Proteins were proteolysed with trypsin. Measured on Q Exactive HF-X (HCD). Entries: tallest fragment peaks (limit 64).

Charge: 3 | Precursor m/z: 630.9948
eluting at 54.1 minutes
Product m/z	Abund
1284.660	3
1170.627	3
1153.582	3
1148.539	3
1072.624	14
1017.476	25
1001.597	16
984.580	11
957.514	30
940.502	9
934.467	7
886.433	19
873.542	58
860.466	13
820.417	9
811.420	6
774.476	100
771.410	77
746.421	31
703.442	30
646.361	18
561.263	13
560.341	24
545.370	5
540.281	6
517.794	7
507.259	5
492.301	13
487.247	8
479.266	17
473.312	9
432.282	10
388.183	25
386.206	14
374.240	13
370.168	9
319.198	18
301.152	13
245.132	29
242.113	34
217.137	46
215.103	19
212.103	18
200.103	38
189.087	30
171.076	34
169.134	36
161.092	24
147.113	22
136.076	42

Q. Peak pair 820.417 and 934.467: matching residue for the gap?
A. It works out to 114.050, which fits asparagine (N) (residue mass 114.043).

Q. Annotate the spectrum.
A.
147.113: y1
374.240: y3
473.312: y4
560.341: y5
746.421: y6
860.466: y7
957.514: y8
479.266: y8^2
1170.627: y10
1284.660: y11
215.103: b2
820.417: b7
934.467: b8
940.502: y8-17
507.259: b9-18^2
301.152: int(SVN)
136.076: Imm-Y

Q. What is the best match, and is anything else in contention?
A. VDYTKNVNPNWSVNIK [almost certain]
Further peaks fit a co-eluting peptide: STAQVAASLLATK (2+, m/z 630.86): b2 189.087, y3 319.198, b4 388.183, y4 432.282, y5 545.370, y8 774.476, y9 873.542, y10 1001.597